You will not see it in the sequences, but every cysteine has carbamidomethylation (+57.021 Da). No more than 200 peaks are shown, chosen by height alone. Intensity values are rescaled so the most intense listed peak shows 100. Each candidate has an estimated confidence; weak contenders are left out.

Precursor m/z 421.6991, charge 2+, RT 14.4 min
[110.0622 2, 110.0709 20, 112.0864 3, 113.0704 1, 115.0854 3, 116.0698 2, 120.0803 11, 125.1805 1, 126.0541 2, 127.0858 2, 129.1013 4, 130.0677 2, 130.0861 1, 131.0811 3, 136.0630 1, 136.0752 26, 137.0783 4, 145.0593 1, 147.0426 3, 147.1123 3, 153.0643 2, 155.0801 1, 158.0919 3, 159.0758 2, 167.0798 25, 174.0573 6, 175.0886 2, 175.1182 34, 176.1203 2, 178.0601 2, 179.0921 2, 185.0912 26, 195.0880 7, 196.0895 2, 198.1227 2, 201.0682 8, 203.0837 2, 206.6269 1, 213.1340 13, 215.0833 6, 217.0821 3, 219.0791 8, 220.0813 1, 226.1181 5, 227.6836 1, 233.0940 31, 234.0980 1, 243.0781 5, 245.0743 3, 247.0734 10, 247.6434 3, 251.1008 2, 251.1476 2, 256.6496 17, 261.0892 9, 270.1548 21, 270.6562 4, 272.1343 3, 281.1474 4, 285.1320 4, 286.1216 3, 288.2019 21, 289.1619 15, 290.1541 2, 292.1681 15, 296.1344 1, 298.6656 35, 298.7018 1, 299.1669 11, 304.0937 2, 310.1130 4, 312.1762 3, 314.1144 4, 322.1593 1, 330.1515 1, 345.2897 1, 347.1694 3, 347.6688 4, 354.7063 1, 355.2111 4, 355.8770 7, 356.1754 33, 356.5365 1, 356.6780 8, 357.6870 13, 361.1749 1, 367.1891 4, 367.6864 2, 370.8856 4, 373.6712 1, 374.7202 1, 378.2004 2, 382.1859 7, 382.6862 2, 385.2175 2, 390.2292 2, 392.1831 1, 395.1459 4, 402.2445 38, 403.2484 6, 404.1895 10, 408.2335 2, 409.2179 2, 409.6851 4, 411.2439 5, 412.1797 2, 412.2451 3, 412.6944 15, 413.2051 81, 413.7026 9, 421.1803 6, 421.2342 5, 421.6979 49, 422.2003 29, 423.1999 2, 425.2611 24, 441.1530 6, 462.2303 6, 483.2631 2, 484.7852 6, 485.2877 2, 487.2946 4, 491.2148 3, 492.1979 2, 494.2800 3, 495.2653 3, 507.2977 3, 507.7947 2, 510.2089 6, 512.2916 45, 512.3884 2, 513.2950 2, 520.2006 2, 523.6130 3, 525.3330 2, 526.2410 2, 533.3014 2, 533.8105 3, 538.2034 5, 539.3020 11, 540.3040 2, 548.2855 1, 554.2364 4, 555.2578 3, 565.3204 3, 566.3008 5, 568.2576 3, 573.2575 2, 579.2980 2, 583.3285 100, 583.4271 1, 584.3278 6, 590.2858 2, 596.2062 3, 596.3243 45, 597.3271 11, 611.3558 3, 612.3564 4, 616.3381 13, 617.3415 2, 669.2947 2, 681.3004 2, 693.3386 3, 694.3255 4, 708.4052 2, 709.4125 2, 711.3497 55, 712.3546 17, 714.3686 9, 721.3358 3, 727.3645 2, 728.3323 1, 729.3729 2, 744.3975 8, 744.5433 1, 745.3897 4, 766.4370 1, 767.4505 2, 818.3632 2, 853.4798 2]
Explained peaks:
711.3497,y6
421.6979,p^2+
596.3243,y5
402.2445,y3
298.6656,y5^2+
175.1182,y1
356.1754,y6^2+
422.2003,p^2+ isotope
270.1548,y4^2+
110.0709,H immonium
712.3546,y6 isotope
412.6944,p-H2O^2+
289.1619,y2
539.3020,y4
597.3271,y5 isotope
299.1669,y5^2+ isotope
247.0734,b2
219.0791,a2
356.6780,y6^2+ isotope
441.1530,b4
403.2484,y3 isotope
270.6562,y4^2+ isotope
554.2364,b5
694.3255,y6-NH3
347.6688,y6-NH3^2+
310.1130,internal DGH
158.0919,y1-NH3
347.1694,y6-H2O^2+
693.3386,y6-H2O
272.1343,y2-NH3
112.0864,R-NH3 immonium
579.2980,y5-NH3
540.3040,y4 isotope
526.2410,a5
290.1541,y5-NH3^2+
385.2175,y3-NH3
423.1999,internal DGHL
304.0937,b3
176.1203,y1 isotope
220.0813,a2 isotope
Ranked matches:
#1 MDGHLNR | very strong
Modified residues: none
Chemical formula: C33H55N13O11S
Calculated mass: 841.3865 Da
Bond coverage: 6 of 6
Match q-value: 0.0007
Taxon: Homo sapiens
Measured neutral mass: 841.384 Da
Peptide ends: one end was not made by the enzyme

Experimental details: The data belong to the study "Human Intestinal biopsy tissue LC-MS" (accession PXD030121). organism=Homo sapiens. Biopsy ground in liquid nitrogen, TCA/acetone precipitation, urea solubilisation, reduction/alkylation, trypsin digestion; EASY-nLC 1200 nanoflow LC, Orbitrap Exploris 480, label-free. Experimental condition: material: colon biopsy tissue; clinical group: severe ulcerative colitis; treatment: none (no infliximab history). The proteins underwent trypsin digestion. Spectra were acquired by HCD fragmentation; the instrument was Orbitrap Exploris 480.